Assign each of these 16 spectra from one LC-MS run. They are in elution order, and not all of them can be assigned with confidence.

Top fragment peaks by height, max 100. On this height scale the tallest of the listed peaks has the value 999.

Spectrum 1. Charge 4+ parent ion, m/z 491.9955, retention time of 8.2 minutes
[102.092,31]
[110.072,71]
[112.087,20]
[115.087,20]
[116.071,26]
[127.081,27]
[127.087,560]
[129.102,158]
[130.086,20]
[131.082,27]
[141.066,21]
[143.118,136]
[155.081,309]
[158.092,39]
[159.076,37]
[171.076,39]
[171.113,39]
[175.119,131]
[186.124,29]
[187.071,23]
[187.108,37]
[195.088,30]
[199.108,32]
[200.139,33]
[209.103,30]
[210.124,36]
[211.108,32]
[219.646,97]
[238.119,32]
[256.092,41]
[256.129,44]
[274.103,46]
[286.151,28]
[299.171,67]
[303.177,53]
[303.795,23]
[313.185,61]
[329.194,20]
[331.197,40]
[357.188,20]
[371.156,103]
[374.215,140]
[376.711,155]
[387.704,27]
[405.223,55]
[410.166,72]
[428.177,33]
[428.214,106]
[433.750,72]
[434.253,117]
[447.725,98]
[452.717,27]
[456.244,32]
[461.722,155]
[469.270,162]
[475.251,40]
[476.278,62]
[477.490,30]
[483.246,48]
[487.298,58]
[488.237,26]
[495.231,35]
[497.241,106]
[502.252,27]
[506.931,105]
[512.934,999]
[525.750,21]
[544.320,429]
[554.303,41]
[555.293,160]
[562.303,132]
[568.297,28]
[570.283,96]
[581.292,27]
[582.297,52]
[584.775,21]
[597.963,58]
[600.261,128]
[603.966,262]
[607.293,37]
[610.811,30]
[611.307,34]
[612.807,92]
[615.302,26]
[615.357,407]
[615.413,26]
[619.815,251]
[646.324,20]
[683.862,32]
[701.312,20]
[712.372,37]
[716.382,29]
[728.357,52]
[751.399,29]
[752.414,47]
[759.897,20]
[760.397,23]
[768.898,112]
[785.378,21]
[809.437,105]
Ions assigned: -
Candidate peptides: none found
Precursor neutral mass: 1963.953 Da

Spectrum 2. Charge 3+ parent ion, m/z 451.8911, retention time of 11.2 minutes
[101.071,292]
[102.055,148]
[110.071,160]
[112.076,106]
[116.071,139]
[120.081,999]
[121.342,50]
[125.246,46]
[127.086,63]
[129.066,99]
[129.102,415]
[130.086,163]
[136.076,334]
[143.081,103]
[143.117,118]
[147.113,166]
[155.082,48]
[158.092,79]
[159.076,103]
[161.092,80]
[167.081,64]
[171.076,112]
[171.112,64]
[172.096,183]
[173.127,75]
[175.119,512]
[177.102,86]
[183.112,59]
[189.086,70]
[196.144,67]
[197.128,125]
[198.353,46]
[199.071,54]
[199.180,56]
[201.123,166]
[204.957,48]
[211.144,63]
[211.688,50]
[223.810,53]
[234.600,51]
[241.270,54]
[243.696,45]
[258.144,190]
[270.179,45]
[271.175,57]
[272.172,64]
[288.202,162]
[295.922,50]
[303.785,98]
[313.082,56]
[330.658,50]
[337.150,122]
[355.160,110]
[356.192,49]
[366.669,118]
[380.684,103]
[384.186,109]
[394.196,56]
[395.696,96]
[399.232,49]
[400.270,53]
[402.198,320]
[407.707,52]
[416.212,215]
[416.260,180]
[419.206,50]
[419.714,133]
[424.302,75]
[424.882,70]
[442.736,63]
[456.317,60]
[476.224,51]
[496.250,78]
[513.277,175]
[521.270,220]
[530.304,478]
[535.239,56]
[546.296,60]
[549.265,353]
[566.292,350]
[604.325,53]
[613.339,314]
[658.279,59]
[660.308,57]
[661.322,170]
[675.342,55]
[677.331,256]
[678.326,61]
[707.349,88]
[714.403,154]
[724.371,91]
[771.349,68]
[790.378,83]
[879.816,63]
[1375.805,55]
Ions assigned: -
Candidate peptides: unidentified
Precursor neutral mass: 1352.651 Da

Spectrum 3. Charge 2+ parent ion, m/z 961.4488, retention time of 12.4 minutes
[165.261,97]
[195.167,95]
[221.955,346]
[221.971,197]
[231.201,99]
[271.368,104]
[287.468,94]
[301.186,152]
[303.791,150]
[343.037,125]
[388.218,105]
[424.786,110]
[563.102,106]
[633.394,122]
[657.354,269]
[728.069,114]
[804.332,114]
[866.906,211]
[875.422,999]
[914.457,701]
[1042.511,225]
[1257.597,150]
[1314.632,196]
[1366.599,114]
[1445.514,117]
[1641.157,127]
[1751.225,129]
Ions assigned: 301.19: y_3 +GPK, 388.22: y_4 +S, 657.35: y_7 +P[+15.9949]GV, 914.46: y_10 +P[+15.9949]GS, 1042.51: y_12 +GA, 1257.60: y_14 +NT, 1314.63: y_15 +G, 875.42: y_20 2+, 866.91: y_20-NH3 2+
Candidate peptides:
#1 DGPP[+15.9949]GPAGNTGAP[+15.9949]GSP[+15.9949]GVSGPK	35%
Precursor neutral mass: 1920.883 Da

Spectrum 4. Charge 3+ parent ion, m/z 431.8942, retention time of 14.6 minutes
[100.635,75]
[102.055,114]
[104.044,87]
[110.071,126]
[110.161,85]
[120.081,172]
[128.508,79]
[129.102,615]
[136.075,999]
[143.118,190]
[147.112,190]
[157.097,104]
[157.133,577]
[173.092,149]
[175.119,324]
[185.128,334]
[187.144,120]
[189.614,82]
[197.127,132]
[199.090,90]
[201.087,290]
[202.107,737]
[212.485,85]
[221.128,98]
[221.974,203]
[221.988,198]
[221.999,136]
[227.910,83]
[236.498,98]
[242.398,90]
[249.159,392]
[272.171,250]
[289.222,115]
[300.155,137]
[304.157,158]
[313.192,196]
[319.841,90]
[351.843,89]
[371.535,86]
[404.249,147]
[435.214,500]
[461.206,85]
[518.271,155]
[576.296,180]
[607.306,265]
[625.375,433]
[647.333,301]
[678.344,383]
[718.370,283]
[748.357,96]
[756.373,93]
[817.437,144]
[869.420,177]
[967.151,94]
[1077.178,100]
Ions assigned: 147.11: y_1 +K, 289.22: y_2 +K[+14.0157], 404.25: y_3 +D, 817.44: y_8, 576.30: b_5, 647.33: b_6 +A, 718.37: b_7 +A, 129.10: y_1-H2O, 249.16: a_2, 300.16: internal AEV, 102.06: imm(E), 136.08: imm(Y)
Candidate peptides:
#1 YLAEVAAGDDK[+14.0157]K	75%
Precursor neutral mass: 1292.661 Da

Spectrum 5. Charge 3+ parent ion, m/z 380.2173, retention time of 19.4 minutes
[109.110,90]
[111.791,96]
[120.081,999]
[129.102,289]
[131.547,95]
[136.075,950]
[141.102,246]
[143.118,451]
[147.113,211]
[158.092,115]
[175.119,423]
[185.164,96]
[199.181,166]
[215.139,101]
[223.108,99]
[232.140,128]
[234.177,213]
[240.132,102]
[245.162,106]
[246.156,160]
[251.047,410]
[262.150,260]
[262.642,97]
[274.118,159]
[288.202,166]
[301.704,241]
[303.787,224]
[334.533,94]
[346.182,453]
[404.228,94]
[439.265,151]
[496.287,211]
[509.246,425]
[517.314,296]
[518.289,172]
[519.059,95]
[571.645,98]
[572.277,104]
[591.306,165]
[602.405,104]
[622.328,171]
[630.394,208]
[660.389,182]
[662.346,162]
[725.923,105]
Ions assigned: 175.12: y_1 +R, 232.14: y_2 +G, 346.18: y_3 +N, 509.25: y_4 +Y, 622.33: y_5 +L, 439.27: y_7 2+ +K[+14.0157]L, 496.29: y_8 2+ +N, 404.23: b_3 +FNK[+14.0157], 517.31: b_4 +L, 630.39: b_5 +L, 158.09: y_1-NH3, 602.41: a_5, 120.08: imm(F), 136.08: imm(Y)
Candidate peptides:
#1 FNK[+14.0157]LLYNGR	90%
Elemental formula: C53H83N15O13; Calculated monoisotopic mass: 1137.6295 Da; Bond coverage: 8 of 8; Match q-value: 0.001; Precursor neutral mass: 1137.630 Da

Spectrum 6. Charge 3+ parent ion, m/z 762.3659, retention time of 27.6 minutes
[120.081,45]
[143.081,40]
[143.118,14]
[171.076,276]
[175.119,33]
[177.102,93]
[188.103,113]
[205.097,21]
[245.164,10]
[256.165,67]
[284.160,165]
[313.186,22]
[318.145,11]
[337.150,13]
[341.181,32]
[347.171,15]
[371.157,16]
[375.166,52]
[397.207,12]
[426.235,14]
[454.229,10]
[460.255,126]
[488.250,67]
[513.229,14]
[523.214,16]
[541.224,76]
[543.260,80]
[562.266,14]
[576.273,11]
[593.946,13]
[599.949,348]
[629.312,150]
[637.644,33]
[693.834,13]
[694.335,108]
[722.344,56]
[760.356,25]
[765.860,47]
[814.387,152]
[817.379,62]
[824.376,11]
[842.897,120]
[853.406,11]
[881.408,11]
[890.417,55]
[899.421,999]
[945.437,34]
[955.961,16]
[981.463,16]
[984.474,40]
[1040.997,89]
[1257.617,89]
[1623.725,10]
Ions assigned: -
Candidate peptides: unidentified
Precursor neutral mass: 2284.076 Da

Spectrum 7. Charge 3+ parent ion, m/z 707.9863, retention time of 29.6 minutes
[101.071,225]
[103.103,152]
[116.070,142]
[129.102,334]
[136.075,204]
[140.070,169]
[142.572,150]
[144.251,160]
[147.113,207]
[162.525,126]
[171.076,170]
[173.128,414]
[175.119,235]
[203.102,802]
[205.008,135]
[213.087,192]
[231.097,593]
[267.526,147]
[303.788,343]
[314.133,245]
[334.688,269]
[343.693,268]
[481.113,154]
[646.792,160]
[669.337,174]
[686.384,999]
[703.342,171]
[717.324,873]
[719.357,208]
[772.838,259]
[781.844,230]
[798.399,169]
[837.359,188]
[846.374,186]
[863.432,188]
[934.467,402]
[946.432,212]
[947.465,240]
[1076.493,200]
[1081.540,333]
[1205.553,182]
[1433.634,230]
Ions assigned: 147.11: y_1 +K, 203.10: y_3 2+ +EE, 947.47: y_8, 1076.49: y_9 +E, 1205.55: y_10 +E, 1433.63: y_12 +PM, 717.32: y_12 2+, 781.84: y_13 2+ +E, 846.37: y_14 2+ +E, 946.43: y_16 2+ +TV, 231.10: b_2 +TE, 129.10: y_1-H2O, 772.84: y_13-H2O 2+, 837.36: y_14-H2O 2+, 213.09: b_2-H2O, 314.13: b_3-H2O
Candidate peptides:
#1 TETVEEPMEEEEAAK[+14.0157]EEK	50%
#2 TETVEEPMEEE[+14.0157]EAAKEEK	10%
#3 TETVEEPMEEEE[+14.0157]AAKEEK	10%
#4 TETVEEPMEEEEAAKE[+14.0157]EK	10%
The peaks do not settle the modification site.
Precursor neutral mass: 2120.937 Da

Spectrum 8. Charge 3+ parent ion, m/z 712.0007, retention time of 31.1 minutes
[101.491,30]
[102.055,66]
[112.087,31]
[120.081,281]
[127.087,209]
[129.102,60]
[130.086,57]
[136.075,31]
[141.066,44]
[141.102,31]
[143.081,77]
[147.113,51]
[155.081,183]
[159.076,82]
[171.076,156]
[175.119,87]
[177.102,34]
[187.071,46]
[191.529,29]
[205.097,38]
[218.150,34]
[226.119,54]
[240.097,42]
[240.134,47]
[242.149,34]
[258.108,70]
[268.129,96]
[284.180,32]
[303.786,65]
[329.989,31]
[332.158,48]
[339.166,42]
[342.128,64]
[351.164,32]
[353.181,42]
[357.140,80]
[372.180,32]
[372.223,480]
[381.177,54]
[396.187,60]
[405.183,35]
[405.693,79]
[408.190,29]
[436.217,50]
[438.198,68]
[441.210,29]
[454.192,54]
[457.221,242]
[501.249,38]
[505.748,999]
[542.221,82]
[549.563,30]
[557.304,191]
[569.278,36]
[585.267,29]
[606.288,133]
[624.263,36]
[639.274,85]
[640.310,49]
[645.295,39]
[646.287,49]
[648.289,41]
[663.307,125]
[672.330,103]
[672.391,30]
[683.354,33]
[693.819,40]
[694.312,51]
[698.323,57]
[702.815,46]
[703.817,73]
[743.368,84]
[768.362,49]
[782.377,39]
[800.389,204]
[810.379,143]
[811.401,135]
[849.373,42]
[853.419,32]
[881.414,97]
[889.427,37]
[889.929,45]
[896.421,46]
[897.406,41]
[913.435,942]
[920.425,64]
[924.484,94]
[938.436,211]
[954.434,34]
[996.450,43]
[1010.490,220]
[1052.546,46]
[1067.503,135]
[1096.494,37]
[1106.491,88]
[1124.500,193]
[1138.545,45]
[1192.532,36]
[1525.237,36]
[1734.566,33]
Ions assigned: 147.11: y_1 +K, 218.15: y_2 +A, 372.22: y_4 +PG, 557.30: y_6 +GQ, 672.33: y_7 +D, 743.37: y_8 +A, 800.39: y_9 +G, 913.44: y_10 +P[+15.9949], 457.22: y_10 2+, 1010.49: y_11 +P, 505.75: y_11 2+, 1067.50: y_12 +G, 1138.55: y_13 +A, 889.43: y_20 2+, 187.07: b_2 +GE, 357.14: b_4 +P[+15.9949]G, 454.19: b_5 +P, 624.26: b_7 +P[+15.9949]G, 849.37: b_10 +PAG, 996.45: b_11 +F, 1124.50: b_13 +AG, 129.10: y_1-H2O, 130.09: y_1-NH3, 782.38: y_9-H2O, 663.31: y_15-NH3 2+, 1106.49: b_13-H2O, 159.08: a_2, 127.09: internal GP-CO, 143.08: internal P[+15.9949]G-CO, 155.08: internal GP, 171.08: internal P[+15.9949]G, 177.10: internal GF-CO, 205.10: internal GF, 226.12: internal QP, 268.13: internal P[+15.9949]GP, 339.17: internal P[+15.9949]GPA, 381.18: internal P[+15.9949]GPP[+15.9949], 396.19: internal P[+15.9949]GPAG, 436.22: internal PP[+15.9949]GPA, 438.20: internal P[+15.9949]GPP[+15.9949]G, 542.22: internal P[+15.9949]GADGQ, 102.06: imm(E), 120.08: imm(F), 889.93: y_20 2+ iso1
Candidate peptides:
#1 GEP[+15.9949]GPP[+15.9949]GPAGFAGPP[+15.9949]GADGQPGAK	70%
Precursor neutral mass: 2132.980 Da

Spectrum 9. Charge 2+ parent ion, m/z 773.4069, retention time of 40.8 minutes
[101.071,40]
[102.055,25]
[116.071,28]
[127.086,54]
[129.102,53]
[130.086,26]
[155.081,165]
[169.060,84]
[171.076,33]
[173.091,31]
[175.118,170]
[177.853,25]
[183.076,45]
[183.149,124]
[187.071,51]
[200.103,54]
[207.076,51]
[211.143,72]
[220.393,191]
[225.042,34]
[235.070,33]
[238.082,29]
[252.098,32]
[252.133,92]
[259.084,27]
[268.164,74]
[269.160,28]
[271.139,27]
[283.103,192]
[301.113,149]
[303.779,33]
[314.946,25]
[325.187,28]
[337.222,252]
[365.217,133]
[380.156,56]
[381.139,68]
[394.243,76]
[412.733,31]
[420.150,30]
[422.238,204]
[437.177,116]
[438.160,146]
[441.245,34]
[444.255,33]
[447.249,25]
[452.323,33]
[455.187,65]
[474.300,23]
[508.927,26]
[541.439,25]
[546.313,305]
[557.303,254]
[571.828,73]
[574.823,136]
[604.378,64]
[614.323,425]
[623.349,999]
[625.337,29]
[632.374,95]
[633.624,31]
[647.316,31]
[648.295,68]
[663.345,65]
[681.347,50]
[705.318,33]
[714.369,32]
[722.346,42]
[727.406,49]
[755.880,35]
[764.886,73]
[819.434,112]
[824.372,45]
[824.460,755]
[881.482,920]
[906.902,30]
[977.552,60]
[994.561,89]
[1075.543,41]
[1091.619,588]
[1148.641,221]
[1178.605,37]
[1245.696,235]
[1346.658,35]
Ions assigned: 175.12: y_1 +R, 444.26: y_4 +P[+15.9949]GV, 557.30: y_5 +P[+15.9949], 614.32: y_6 +G, 727.41: y_7 +I, 824.46: y_8 +P, 412.73: y_8 2+, 881.48: y_9 +G, 441.25: y_9 2+, 994.56: y_10 +L, 1091.62: y_11 +P, 546.31: y_11 2+, 1148.64: y_12 +G, 574.82: y_12 2+, 1245.70: y_13 +P, 623.35: y_13 2+, 187.07: b_2 +EG, 301.11: b_3 +N, 455.19: b_5 +PG, 722.35: b_8 +PLG, 169.06: b_2-H2O, 283.10: b_3-H2O, 380.16: b_4-H2O, 381.14: b_4-NH3, 437.18: b_5-H2O, 438.16: b_5-NH3, 647.32: b_7-H2O, 648.30: b_7-NH3, 705.32: b_8-NH3, 102.06: a_1, 764.89: precursor-NH3 2+, 127.09: internal PG-CO, 155.08: internal PG, 171.08: internal GP[+15.9949], 183.15: internal PL-CO, 211.14: internal PL, 252.13: internal PGP, 268.16: internal GPL, 325.19: internal GPLG, 365.22: internal PGPL, 422.24: internal PGPLG
Candidate peptides:
#1 EGNPGPLGPIGP[+15.9949]P[+15.9949]GVR	75%
Precursor neutral mass: 1544.799 Da

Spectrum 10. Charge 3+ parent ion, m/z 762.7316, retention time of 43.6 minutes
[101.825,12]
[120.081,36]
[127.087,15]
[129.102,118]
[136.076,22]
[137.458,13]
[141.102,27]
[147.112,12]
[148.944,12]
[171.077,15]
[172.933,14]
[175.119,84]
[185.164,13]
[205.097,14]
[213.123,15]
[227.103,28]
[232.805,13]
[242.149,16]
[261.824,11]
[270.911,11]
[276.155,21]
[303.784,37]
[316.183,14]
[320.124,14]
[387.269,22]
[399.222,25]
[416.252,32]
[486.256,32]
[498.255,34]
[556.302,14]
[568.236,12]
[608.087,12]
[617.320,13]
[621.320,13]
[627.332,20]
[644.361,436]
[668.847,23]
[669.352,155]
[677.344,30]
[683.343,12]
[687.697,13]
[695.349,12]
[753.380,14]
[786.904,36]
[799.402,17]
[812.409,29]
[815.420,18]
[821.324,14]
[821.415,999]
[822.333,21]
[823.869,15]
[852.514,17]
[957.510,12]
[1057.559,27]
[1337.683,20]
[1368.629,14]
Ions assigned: -
Candidate peptides: no reliable match
Precursor neutral mass: 2285.173 Da

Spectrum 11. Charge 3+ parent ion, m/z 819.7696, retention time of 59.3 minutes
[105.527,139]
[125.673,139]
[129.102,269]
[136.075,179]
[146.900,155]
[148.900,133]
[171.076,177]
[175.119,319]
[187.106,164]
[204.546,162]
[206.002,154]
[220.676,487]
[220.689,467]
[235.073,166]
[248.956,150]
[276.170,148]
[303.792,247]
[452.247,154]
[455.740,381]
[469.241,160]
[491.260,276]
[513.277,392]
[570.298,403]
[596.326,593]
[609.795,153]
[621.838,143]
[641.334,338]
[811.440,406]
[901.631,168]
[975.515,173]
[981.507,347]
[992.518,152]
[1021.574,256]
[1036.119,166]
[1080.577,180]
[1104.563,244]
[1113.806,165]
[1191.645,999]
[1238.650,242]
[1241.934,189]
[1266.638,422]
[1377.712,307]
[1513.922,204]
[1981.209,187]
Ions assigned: 175.12: y_1 +R, 570.30: y_6, 641.33: y_7 +A, 811.44: y_9 +GI, 1021.57: y_11 +PL, 1191.65: y_13 +P[+15.9949]G, 596.33: y_13 2+, 1377.71: y_15 +GE, 513.28: b_5, 455.74: b_10 2+, 981.51: b_11 +A, 491.26: b_11 2+, 1080.58: b_12 +V, 1266.64: b_14 +GE, 1238.65: a_14, 171.08: internal P[+15.9949]G, 469.24: internal P[+15.9949]GVAGA
Candidate peptides:
#1 GERGLP[+15.9949]GVAGAVGEP[+15.9949]GPLGIAGPP[+15.9949]GAR	35%
Precursor neutral mass: 2456.287 Da

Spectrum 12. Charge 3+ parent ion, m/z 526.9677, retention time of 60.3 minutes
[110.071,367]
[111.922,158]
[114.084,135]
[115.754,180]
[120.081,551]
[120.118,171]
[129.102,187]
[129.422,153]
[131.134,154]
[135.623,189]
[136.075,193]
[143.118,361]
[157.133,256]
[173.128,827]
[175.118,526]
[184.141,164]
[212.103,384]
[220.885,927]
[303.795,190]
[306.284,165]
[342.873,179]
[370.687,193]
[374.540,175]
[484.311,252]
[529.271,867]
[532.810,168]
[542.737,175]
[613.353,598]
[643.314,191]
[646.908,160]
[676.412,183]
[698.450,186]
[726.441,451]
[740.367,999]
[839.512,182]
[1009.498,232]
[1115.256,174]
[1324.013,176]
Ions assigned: -
Candidate peptides: no peptide assigned
Precursor neutral mass: 1577.881 Da

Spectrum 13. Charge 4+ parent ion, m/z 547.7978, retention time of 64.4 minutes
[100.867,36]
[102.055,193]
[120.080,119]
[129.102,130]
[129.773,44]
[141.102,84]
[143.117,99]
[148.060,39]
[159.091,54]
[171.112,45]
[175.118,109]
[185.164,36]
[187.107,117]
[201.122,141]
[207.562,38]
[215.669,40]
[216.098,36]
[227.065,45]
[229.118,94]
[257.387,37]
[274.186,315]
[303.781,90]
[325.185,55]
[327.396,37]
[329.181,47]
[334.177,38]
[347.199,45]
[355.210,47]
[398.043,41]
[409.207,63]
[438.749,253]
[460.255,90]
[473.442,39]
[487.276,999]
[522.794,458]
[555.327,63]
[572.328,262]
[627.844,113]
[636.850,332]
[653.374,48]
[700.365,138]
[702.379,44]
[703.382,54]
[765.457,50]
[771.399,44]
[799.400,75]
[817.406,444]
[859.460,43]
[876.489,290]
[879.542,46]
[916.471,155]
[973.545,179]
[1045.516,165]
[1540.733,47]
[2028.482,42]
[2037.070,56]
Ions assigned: 175.12: y_1 +R, 274.19: y_2 +V, 876.49: y_7, 438.75: y_7 2+, 973.55: y_8 +P, 487.28: y_8 2+, 325.19: y_8 3+, 522.79: y_9 2+ +A, 572.33: y_10 2+ +V, 636.85: y_11 2+ +E, 460.26: b_4, 702.38: b_6 +IE, 817.41: b_7 +D, 409.21: b_7 2+, 916.47: b_8 +V, 1045.52: b_9 +E, 859.46: y_7-NH3, 627.84: y_11-H2O 2+, 355.21: b_3-H2O, 555.33: b_5-H2O, 799.40: b_7-H2O, 143.12: internal VA-CO, 171.11: internal VA, 201.12: internal SI, 229.12: internal VE, 700.37: internal PPK[+14.0157]AYE, 102.06: imm(E), 120.08: imm(F)
Candidate peptides:
#1 KPFSIEDVEVAPPK[+14.0157]AYEVR	70%
#2 KPFSIEDVEVAPPKAYE[+14.0157]VR	15%
The peaks do not settle the modification site.
Precursor neutral mass: 2187.162 Da

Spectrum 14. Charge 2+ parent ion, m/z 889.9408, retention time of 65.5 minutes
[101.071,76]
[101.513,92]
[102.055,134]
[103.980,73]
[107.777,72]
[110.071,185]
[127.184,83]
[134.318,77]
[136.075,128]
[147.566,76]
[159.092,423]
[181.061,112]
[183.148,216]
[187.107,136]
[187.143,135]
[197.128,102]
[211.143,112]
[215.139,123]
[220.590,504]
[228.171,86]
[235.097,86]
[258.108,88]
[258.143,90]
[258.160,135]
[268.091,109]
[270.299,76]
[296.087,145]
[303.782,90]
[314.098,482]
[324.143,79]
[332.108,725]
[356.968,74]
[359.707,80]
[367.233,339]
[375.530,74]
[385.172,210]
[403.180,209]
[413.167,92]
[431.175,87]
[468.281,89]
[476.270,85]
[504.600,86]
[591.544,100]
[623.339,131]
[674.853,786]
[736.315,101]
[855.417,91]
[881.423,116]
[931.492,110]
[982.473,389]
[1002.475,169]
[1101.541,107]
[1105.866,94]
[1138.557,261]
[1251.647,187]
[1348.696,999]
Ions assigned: 476.27: y_4, 623.34: y_5 +F, 881.42: y_7 +EE, 982.47: y_8 +T, 1138.56: y_9 +K[+27.9949], 1251.65: y_10 +L, 1348.70: y_11 +P, 674.85: y_11 2+, 332.11: b_3 +ESD, 431.18: b_4 +V, 314.10: b_3-H2O, 413.17: b_4-H2O, 102.06: a_1, 403.18: a_4, 183.15: internal PL-CO, 197.13: internal VP, 211.14: internal PL, 258.14: internal K[+27.9949]T, 367.23: internal PLK[+27.9949], 468.28: internal PLK[+27.9949]T
Candidate peptides:
#1 ESDVPLK[+27.9949]TEEFEVTK	90%
Elemental formula: C78H123N17O30; Calculated monoisotopic mass: 1777.8622 Da; Bond coverage: 8 of 14; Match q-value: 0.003; Precursor neutral mass: 1777.867 Da

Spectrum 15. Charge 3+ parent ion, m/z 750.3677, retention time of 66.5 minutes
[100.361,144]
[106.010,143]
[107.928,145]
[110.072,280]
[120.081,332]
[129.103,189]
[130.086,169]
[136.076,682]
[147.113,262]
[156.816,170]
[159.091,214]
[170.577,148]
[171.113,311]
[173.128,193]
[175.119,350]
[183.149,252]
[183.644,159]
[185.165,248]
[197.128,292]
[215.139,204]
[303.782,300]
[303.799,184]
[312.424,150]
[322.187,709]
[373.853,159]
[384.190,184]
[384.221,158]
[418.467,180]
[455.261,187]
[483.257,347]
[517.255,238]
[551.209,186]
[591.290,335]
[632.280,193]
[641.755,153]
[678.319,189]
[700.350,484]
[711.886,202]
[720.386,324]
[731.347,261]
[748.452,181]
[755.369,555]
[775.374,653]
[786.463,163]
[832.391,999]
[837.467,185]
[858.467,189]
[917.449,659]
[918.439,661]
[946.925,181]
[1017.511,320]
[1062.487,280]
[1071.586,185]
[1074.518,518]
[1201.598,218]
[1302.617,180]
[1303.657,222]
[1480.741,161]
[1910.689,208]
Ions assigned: 175.12: y_1 +R, 322.19: y_2 +F, 591.29: y_5 +PGD, 678.32: y_6 +S, 775.37: y_7 +P, 832.39: y_8 +G, 1062.49: y_10 +TE, 755.37: b_6, 918.44: b_7 +Y, 1017.51: b_8 +V, 1074.52: b_9 +G, 700.35: b_12-H2O 2+, 171.11: internal GL, 197.13: internal LT-H2O, 215.14: internal LT, 120.08: imm(F), 136.08: imm(Y)
Candidate peptides:
#1 K[+14.0157]YNTYAYVGLTEGPSPGDFR	45%
Precursor neutral mass: 2248.081 Da

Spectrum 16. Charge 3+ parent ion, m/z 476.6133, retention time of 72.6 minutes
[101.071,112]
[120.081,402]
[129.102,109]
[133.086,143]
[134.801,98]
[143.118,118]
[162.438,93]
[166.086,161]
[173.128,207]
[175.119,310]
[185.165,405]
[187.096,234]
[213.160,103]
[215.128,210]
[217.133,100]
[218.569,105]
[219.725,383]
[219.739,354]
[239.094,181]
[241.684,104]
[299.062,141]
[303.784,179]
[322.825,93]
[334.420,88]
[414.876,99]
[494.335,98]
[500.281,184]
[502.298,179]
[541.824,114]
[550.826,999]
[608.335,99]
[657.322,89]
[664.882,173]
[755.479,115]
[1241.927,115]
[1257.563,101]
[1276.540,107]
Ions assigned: 175.12: y_1 +R, 500.28: y_4 +PLD, 755.48: y_6 +IK[+14.0157], 502.30: y_8 2+ +FT, 550.83: y_9 2+ +P, 608.34: y_10 2+ +D, 664.88: y_11 2+ +L, 213.16: b_2 +VL, 541.82: y_9-H2O 2+, 185.17: a_2, 120.08: imm(F)
Candidate peptides:
#1 VLDPFTIK[+14.0157]PLDR	85%
Elemental formula: C67H110N16O18; Calculated monoisotopic mass: 1426.8184 Da; Bond coverage: 7 of 11; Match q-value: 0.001; Precursor neutral mass: 1426.818 Da

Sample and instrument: The biological source of the sample is Homo sapiens. Conditions of this sample: material: lung tissue, laser capture microdissected; clinical group: idiopathic pulmonary fibrosis. Cleaved with trypsin. MS/MS on Q Exactive HF, fragmentation by HCD.